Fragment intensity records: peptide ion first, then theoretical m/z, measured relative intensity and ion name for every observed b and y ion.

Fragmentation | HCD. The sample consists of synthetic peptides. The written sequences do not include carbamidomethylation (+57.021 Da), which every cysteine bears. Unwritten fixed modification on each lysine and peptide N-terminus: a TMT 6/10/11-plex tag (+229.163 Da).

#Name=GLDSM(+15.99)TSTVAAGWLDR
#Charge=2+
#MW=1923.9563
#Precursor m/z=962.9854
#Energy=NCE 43
# peak_mz  intensity  label
175.12  100  y(1)
287.19  53  b(1)
290.15  9  y(2)
400.28  22  b(2)
403.23  6  y(3)
515.30  85  b(3)
589.31  7  y(4)
602.33  23  b(4)
646.33  8  y(5)
717.37  8  y(6)
749.37  3  b(5)
788.40  9  y(7)
850.42  1  b(6)
887.47  11  y(8)
988.52  8  y(9)
1038.50  2  b(8)
1075.55  25  y(10)
1176.60  7  y(11)

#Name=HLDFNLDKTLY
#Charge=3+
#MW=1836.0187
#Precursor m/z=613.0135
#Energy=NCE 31
# peak_mz  intensity  label
182.08  8  y(1)
240.66  1  b(2)++
295.17  6  y(2)
298.17  39  b(3)++
367.23  17  b(1)
371.71  22  b(4)++
396.21  2  y(3)
428.73  100  b(5)++
480.31  13  b(2)
485.27  21  b(6)++
542.78  15  b(7)++
595.34  61  b(3)
721.41  35  b(8)++
742.41  27  b(4)
753.47  23  y(4)
771.94  30  b(9)++
828.48  8  b(10)++
856.45  50  b(5)
868.50  43  y(5)
969.54  3  b(6)
981.58  15  y(6)
1084.56  7  b(7)
1095.62  4  y(7)

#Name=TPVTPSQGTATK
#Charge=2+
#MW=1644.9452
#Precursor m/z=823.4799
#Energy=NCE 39
# peak_mz  intensity  label
331.22  100  b(1)
376.28  27  y(1)
477.32  27  y(2)
509.79  9  y(8)++
527.34  32  b(3)
548.36  22  y(3)
560.31  5  y(9)++
628.39  36  b(4)
649.41  11  y(4)
658.37  6  y(11)++
706.43  30  y(5)
812.47  3  b(6)
834.49  9  y(6)
921.52  11  y(7)
940.53  4  b(7)
1018.57  70  y(8)
1098.60  3  b(9)
1119.62  18  y(9)
1169.64  2  b(10)
1218.69  4  y(10)
1270.68  2  b(11)
1315.74  33  y(11)

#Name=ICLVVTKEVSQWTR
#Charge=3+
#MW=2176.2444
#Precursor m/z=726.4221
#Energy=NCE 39
# peak_mz  intensity  label
175.12  100  y(1)
276.17  13  y(2)
343.25  92  b(1)
462.25  16  y(3)
503.28  50  b(2)
590.30  10  y(4)
616.37  56  b(3)
631.86  22  y(8)++
636.91  23  b(7)++
677.34  31  y(5)
682.38  26  y(9)++
701.43  86  b(8)++
715.44  67  b(4)
731.91  41  y(10)++
750.96  48  b(9)++
776.40  35  y(6)
781.45  35  y(11)++
794.48  38  b(10)++
814.51  29  b(5)
837.99  24  y(12)++
858.51  59  b(11)++
905.45  22  y(7)
915.55  9  b(6)
918.01  85  y(13)++
951.55  10  b(12)++
1002.07  37  b(13)++
1262.71  7  y(8)
1363.75  12  y(9)
1462.82  7  y(10)

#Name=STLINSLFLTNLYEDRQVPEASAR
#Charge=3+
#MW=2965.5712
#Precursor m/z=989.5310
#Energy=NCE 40
# peak_mz  intensity  label
175.12  67  y(1)
246.16  12  y(2)
317.20  38  b(1)
333.19  10  y(3)
404.23  63  y(4)
418.25  64  b(2)
507.28  74  y(9)++
531.33  100  b(3)
533.27  6  y(5)
564.79  22  y(10)++
629.31  2  y(11)++
630.32  77  y(6)
644.42  61  b(4)
710.84  4  y(12)++
729.39  24  y(7)
758.46  48  b(5)
767.39  6  y(13)++
824.41  7  y(14)++
845.49  73  b(6)
857.45  38  y(8)
874.93  9  y(15)++
958.58  53  b(7)
1005.01  7  y(17)++
1013.55  22  y(9)
1055.57  5  b(16)++
1061.55  9  y(18)++
1105.07  11  y(19)++
1105.65  42  b(8)
1119.60  6  b(17)++
1128.58  2  y(10)
1162.09  23  y(20)++
1169.14  5  b(18)++
1218.63  20  y(21)++
1275.17  8  y(22)++
1319.78  3  b(10)
1325.70  6  y(23)++
1396.74  8  b(23)++
1433.82  3  b(11)

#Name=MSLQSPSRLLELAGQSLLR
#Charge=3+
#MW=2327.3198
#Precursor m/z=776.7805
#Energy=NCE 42
# peak_mz  intensity  label
175.12  100  y(1)
288.20  18  y(2)
361.21  33  b(1)
401.29  11  y(3)
448.24  33  b(2)
558.81  14  b(8)++
561.33  24  b(3)
673.40  17  y(6)
689.39  57  b(4)
736.41  55  b(11)++
744.44  31  y(7)
776.42  45  b(5)
776.96  18  y(14)++
792.95  28  b(12)++
828.47  25  b(13)++
856.98  28  b(14)++
857.52  64  y(8)
921.01  19  b(15)++
964.53  16  b(16)++
984.57  23  y(18)++
986.56  20  y(9)
1099.65  31  y(10)
1212.73  20  y(11)

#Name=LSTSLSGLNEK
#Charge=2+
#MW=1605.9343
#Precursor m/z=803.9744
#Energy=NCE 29
# peak_mz  intensity  label
343.25  100  b(1)
376.28  73  y(1)
430.29  33  b(2)
505.32  22  y(2)
531.33  28  b(3)
618.37  33  b(4)
619.36  33  y(3)
731.45  44  b(5)
732.45  20  y(4)
789.47  53  y(5)
818.48  38  b(6)
875.50  14  b(7)
876.50  57  y(6)
988.59  16  b(8)
989.58  20  y(7)
1076.61  18  y(8)
1102.63  10  b(9)
1177.66  15  y(9)
1231.67  24  b(10)
1264.69  54  y(10)

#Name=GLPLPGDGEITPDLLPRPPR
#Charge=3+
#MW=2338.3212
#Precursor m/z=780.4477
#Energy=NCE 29
# peak_mz  intensity  label
175.12  7  y(1)
287.19  11  b(1)
311.69  14  y(5)++
368.23  5  y(6)++
369.22  17  y(3)
400.28  47  b(2)
424.78  100  y(7)++
497.33  5  b(3)
530.82  26  y(9)++
581.34  11  y(10)++
610.41  66  b(4)
622.38  11  y(5)
637.88  21  y(11)++
730.91  90  y(13)++
735.46  4  y(6)
764.49  4  b(6)
788.43  2  y(14)++
816.94  2  y(15)++
848.55  9  y(7)
865.47  30  y(16)++
879.51  44  b(7)
922.01  3  y(17)++
936.54  3  b(8)
963.57  3  y(8)
970.53  55  y(18)++
986.06  14  b(17)++
1027.08  5  y(19)++
1060.63  27  y(9)
1065.58  35  b(9)
1083.11  3  b(19)++
1161.67  7  y(10)
1178.66  10  b(10)
1274.76  3  y(11)
1279.71  14  b(11)
1460.82  2  y(13)
1491.79  23  b(13)
1604.87  2  b(14)
1717.96  3  b(15)

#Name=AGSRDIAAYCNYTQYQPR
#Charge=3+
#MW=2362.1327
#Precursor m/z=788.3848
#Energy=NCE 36
# peak_mz  intensity  label
175.12  78  y(1)
272.17  78  y(2)
301.21  27  b(1)
358.70  63  b(5)++
400.23  23  y(3)
415.24  8  b(6)++
445.26  14  b(3)
450.76  32  b(7)++
486.28  52  b(8)++
563.29  45  y(4)
567.81  47  b(9)++
647.82  45  b(10)++
691.35  59  y(5)
704.85  100  b(11)++
716.39  12  b(5)
786.38  37  b(12)++
792.40  82  y(6)
836.90  38  b(13)++
900.93  55  b(14)++
955.46  86  y(7)
971.55  30  b(8)
982.46  14  b(15)++
1046.49  25  b(16)++
1069.51  58  y(8)
1095.02  33  b(17)++
1229.54  65  y(9)
1392.60  29  y(10)
1463.64  12  y(11)
1534.67  15  y(12)
1647.76  14  y(13)

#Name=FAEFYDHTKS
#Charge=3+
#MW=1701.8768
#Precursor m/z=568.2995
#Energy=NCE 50
# peak_mz  intensity  label
351.21  2  y(4)++
377.24  55  b(1)
448.28  58  b(2)
463.31  33  y(2)
564.36  29  y(3)
570.27  1  b(7)++
577.32  100  b(3)
701.41  5  y(4)
724.39  20  b(4)
816.44  1  y(5)
887.45  3  b(5)
1002.48  9  b(6)